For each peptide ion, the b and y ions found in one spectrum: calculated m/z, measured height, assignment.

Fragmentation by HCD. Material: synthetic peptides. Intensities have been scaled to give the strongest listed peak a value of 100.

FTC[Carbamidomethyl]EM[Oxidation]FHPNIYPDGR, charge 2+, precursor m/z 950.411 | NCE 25
mz 232.140 intensity 68.2 y2+
mz 444.220 intensity 30.3 y4+
mz 607.283 intensity 36.1 y5+
mz 826.353 intensity 12.9 y13++
mz 931.463 intensity 100.0 y8+
mz 969.359 intensity 34.0 b7+
mz 1068.522 intensity 17.0 y9+
mz 1293.539 intensity 18.8 b10+
mz 1456.602 intensity 28.6 b11+
mz 1668.682 intensity 32.2 b13+
mz 1725.704 intensity 12.0 b14+

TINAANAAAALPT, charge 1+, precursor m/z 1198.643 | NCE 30
mz 215.139 intensity 10.8 b2+
mz 217.118 intensity 22.8 y2+
mz 329.182 intensity 22.0 b3+
mz 330.202 intensity 4.9 y3+
mz 400.219 intensity 37.5 b4+
mz 471.256 intensity 39.5 b5+
mz 585.299 intensity 26.1 b6+
mz 656.336 intensity 100.0 b7+
mz 727.373 intensity 51.8 b8+
mz 798.410 intensity 75.1 b9+
mz 869.448 intensity 79.4 b10+
mz 982.532 intensity 24.2 b11+

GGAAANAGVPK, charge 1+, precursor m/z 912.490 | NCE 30
mz 147.113 intensity 9.0 y1+
mz 186.087 intensity 14.3 b3+
mz 244.166 intensity 100.0 y2+
mz 257.124 intensity 33.0 b4+
mz 328.162 intensity 45.0 b5+
mz 343.234 intensity 11.9 y3+
mz 400.255 intensity 37.9 y4+
mz 442.204 intensity 18.6 b6+
mz 471.293 intensity 32.0 y5+
mz 513.242 intensity 32.8 b7+
mz 570.263 intensity 45.8 b8+
mz 585.336 intensity 28.0 y6+
mz 656.373 intensity 10.0 y7+
mz 669.331 intensity 91.1 b9+
mz 727.410 intensity 10.1 y8+

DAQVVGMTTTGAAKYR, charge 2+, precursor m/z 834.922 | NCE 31
mz 175.119 intensity 3.0 y1+
mz 187.071 intensity 10.8 b2+
mz 315.130 intensity 65.3 b3+
mz 338.182 intensity 4.1 y2+
mz 414.198 intensity 51.9 b4+
mz 434.238 intensity 0.5 y8++
mz 466.277 intensity 3.3 y3+
mz 484.762 intensity 2.2 y9++
mz 513.267 intensity 8.1 b5+
mz 537.314 intensity 3.3 y4+
mz 550.282 intensity 1.2 y10++
mz 570.288 intensity 7.6 b6+
mz 578.793 intensity 7.2 y11++
mz 608.352 intensity 1.6 y5+
mz 628.327 intensity 12.2 y12++
mz 665.373 intensity 9.5 y6+
mz 677.861 intensity 7.3 y13++
mz 701.329 intensity 2.5 b7+
mz 741.890 intensity 4.5 y14++
mz 766.421 intensity 10.8 y7+
mz 777.409 intensity 2.4 y15++
mz 802.376 intensity 1.3 b8+
mz 867.468 intensity 16.9 y8+
mz 968.516 intensity 32.1 y9+
mz 1099.556 intensity 16.4 y10+
mz 1156.578 intensity 100.0 y11+
mz 1255.646 intensity 57.8 y12+
mz 1354.715 intensity 11.2 y13+

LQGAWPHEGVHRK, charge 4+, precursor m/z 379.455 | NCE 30
mz 147.113 intensity 14.5 y1+
mz 220.640 intensity 1.6 y3++
mz 242.150 intensity 7.1 b2+
mz 288.160 intensity 1.7 y7+++
mz 298.685 intensity 1.8 y5++
mz 320.510 intensity 6.7 y8+++
mz 363.206 intensity 2.1 y6++
mz 382.537 intensity 3.6 y9+++
mz 431.736 intensity 36.7 y7++
mz 440.273 intensity 4.5 y3+
mz 480.262 intensity 100.0 y8++
mz 573.302 intensity 16.2 y9++
mz 596.363 intensity 11.6 y5+
mz 637.331 intensity 1.9 y11++
mz 725.405 intensity 12.9 y6+
mz 862.464 intensity 2.4 y7+

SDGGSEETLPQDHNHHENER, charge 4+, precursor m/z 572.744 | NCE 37
mz 175.119 intensity 11.7 y1+
mz 203.066 intensity 18.6 b2+
mz 304.162 intensity 1.9 y2+
mz 342.657 intensity 3.9 y5++
mz 418.204 intensity 7.3 y3+
mz 468.208 intensity 2.5 y7++
mz 471.540 intensity 24.4 y11+++
mz 536.737 intensity 16.0 y8++
mz 547.247 intensity 14.6 y4+
mz 594.250 intensity 12.0 y9++
mz 658.280 intensity 6.2 y10++
mz 684.306 intensity 21.6 y5+
mz 706.806 intensity 100.0 y11++
mz 763.348 intensity 9.8 y12++
mz 813.872 intensity 7.6 y13++
mz 821.365 intensity 15.5 y6+
mz 878.393 intensity 5.1 y14++
mz 935.408 intensity 8.7 y7+
mz 1072.467 intensity 9.1 y8+
mz 1187.494 intensity 5.4 y9+

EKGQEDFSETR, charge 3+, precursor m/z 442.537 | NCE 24
mz 175.119 intensity 4.3 y1+
mz 246.624 intensity 8.0 y4++
mz 276.167 intensity 21.4 y2+
mz 320.158 intensity 9.3 y5++
mz 344.151 intensity 2.6 b6++
mz 405.209 intensity 41.5 y3+
mz 443.225 intensity 9.7 b4+
mz 492.241 intensity 100.0 y4+
mz 572.267 intensity 2.9 b5+
mz 598.781 intensity 0.9 y10++
mz 639.310 intensity 32.2 y5+
mz 687.294 intensity 27.5 b6+
mz 754.337 intensity 13.1 y6+
mz 834.363 intensity 2.8 b7+
mz 883.379 intensity 1.1 y7+

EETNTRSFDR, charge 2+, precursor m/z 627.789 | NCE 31
mz 175.119 intensity 100.0 y1+
mz 259.092 intensity 10.7 b2+
mz 391.201 intensity 6.2 y6++
mz 448.223 intensity 5.2 y7++
mz 498.746 intensity 68.3 y8++
mz 524.246 intensity 22.0 y4+
mz 563.268 intensity 52.0 y9++
mz 1080.459 intensity 78.4 b9+